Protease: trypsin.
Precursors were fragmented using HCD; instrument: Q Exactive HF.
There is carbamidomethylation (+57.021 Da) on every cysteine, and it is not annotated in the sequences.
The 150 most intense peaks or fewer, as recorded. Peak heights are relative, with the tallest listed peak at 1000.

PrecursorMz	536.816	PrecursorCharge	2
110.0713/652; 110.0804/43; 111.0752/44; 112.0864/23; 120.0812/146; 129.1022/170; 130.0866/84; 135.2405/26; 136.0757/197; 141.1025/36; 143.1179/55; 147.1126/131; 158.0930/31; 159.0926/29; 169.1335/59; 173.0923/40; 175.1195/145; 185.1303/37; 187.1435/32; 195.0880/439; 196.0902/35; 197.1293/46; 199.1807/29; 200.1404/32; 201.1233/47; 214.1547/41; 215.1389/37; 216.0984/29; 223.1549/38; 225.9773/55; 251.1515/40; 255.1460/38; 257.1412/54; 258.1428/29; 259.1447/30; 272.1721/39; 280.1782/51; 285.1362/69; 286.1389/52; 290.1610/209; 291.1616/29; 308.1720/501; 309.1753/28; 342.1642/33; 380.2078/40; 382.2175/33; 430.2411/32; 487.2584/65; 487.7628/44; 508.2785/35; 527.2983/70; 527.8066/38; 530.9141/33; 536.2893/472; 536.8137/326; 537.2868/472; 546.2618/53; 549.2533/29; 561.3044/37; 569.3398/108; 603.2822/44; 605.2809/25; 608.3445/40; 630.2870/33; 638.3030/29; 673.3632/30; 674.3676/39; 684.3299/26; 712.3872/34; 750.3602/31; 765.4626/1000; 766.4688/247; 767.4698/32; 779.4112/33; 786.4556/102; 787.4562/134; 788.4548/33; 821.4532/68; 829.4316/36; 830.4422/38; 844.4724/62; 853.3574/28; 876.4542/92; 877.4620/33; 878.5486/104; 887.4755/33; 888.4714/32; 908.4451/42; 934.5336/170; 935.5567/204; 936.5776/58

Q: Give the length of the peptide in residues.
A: 10 residues in total.

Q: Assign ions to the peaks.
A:
y1 +R: 175.1195
y2 +P: 272.1721
y5 +PVT: 569.3398
y7 +PV: 765.4626
y8 +I: 878.5486
b2 +HG: 195.0880
b3 +I: 308.1720
y1-NH3: 158.0930
y2-NH3: 255.1460
b3-H2O: 290.1610
a3: 280.1782
precursor-H2O^2: 527.8066
precursor^2: 536.8137
internal-PV-CO: 169.1335
internal-PV: 197.1293
internal-VT: 201.1233
H immonium: 110.0713
R-NH3 immonium: 112.0864
H immonium+i: 111.0752
b2+i: 196.0902
b3-H2O+i: 291.1616
b3+i: 309.1753
y7+i: 766.4688
y7+2i: 767.4698

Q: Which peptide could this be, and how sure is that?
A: HGIPVPVTPR
Posterior probability: 0.99